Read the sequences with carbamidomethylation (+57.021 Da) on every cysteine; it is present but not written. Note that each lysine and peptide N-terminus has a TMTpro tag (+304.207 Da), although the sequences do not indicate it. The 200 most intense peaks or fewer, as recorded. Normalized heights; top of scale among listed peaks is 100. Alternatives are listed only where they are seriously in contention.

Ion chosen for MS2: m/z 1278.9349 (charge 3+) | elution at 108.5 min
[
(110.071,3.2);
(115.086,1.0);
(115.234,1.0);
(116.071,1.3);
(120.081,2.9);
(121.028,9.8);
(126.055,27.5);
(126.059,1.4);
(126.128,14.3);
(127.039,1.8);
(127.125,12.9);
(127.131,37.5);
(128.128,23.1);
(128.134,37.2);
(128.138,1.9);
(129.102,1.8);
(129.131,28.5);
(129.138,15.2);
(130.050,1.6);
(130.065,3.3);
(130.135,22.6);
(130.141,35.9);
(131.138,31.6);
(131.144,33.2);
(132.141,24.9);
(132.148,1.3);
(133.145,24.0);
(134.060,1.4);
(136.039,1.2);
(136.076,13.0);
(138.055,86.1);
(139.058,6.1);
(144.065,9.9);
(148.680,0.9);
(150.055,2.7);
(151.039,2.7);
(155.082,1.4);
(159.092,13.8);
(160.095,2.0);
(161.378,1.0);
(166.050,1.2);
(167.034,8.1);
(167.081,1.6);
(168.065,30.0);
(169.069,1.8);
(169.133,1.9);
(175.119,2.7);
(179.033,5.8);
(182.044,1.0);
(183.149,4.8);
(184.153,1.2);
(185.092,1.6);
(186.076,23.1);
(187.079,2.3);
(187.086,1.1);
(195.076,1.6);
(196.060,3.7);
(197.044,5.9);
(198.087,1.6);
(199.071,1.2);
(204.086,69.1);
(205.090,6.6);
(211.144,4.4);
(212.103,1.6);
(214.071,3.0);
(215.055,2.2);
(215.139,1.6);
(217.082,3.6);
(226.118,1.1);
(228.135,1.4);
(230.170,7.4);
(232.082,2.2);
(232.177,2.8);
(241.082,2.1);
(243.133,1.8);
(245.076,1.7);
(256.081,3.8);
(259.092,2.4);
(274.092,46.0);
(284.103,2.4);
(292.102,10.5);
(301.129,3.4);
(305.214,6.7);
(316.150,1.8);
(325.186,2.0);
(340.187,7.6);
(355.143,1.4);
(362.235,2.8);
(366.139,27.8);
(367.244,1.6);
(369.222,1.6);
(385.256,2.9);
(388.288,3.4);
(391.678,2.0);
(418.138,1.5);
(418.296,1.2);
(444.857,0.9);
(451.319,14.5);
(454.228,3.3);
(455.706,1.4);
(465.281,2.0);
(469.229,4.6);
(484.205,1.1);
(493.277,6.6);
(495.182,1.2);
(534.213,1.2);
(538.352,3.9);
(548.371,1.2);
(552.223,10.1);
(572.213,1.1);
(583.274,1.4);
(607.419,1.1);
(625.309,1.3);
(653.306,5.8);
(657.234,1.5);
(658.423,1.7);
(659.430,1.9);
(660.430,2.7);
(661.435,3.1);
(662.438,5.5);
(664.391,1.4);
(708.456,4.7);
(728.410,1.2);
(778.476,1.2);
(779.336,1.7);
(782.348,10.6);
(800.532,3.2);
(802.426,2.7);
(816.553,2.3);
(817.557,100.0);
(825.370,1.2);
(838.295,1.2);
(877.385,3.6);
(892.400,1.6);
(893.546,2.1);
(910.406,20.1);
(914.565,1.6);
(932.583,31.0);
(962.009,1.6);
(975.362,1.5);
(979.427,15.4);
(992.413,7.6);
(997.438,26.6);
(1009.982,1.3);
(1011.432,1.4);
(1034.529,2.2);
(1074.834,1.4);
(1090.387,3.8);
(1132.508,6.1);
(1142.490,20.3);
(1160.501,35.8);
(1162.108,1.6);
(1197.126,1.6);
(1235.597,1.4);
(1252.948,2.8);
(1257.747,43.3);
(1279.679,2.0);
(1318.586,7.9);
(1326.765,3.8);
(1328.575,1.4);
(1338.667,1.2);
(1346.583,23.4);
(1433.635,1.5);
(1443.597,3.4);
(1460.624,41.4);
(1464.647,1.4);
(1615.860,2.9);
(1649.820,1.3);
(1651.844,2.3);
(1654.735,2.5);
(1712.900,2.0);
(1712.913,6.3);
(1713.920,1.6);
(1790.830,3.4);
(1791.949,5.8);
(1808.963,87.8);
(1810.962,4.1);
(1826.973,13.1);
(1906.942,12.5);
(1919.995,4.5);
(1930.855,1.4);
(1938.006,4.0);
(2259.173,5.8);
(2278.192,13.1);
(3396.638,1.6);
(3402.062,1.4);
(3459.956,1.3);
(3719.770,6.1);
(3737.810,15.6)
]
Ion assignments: 451.32 [y1]; 607.42 [y2]; 817.56 [y4]; 932.58 [y5]; 1257.75 [y8]; 1906.94 [y13]; 362.24 [b1]; 493.28 [b2]; 653.31 [b3]; 782.35 [b4]; 910.41 [b5]; 997.44 [b6]; 1160.50 [b7]; 1346.58 [b8]; 1460.62 [b9]; 800.53 [y4-NH3]; 914.57 [y5-H2O]; 1326.77 [y9-H3PO4]; 1808.96 [y13-H3PO4]; 1938.01 [y14-H3PO4]; 1009.98 [y14-NH3(2+)]; 892.40 [b5-H2O]; 979.43 [b6-H2O]; 1142.49 [b7-H2O]; 1328.58 [b8-H2O]; 1443.60 [b9-NH3]; 465.28 [a2]; 625.31 [a3]; 1132.51 [a7]; 1318.59 [a8]; 183.15 [internal-PL-CO]; 211.14 [internal-PL]; 212.10 [internal-NP]; 215.14 [internal-LE-CO]; 241.08 [internal-EE-H2O]; 243.13 [internal-LE]; 259.09 [internal-EE]; 301.13 [internal-WN]; 325.19 [internal-NPL]; 340.19 [internal-PLE]; 355.14 [internal-PPC]; 367.24 [internal-PLR]; 418.14 [internal-CEQ]; 454.23 [internal-NPLE]; 469.23 [internal-PLEE]; 136.08 [imm(Y)]; 159.09 [imm(W)]; 305.21 [tag ion]; 126.13 [tag reporter]; 127.13 [tag reporter]; 127.13 [tag reporter]; 128.13 [tag reporter]; 128.13 [tag reporter]; 128.14 [tag reporter]; 129.13 [tag reporter]; 129.14 [tag reporter]; 130.14 [tag reporter]; 130.14 [tag reporter]; 131.14 [tag reporter]; 131.14 [tag reporter]; 132.14 [tag reporter]; 132.15 [tag reporter]; 133.15 [tag reporter]; 160.10 [imm(W) iso1]; 184.15 [internal-PL-CO iso1]
Peptide: GMCEQSYWNPLEEPPCQS[Phospho]PLDDPLRK
Conf.: 99%
Molecular formula: C151[13C]14H255N38[15N]4O54PS3 | Mass error: +2.1 ppm | Matched intensity: 59% | Backbone bonds with an ion: 15 of 25 | Protein: Tetratricopeptide repeat protein 7B (Ttc7b, A0A8I6A7F1) | Position in protein: 272-297 | Taxon: Rattus norvegicus | Stretches of unproven order: P10-E13, P14-S18, P19-D21, P23-L24

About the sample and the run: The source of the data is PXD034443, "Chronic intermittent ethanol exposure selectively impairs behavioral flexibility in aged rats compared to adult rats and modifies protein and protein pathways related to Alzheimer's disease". This one is from Rattus norvegicus. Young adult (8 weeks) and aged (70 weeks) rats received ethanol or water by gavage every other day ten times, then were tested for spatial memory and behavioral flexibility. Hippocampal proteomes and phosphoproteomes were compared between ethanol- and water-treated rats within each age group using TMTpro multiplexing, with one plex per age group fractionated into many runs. Digestion enzyme: trypsin. The instrument in this experiment was Q Exactive HF.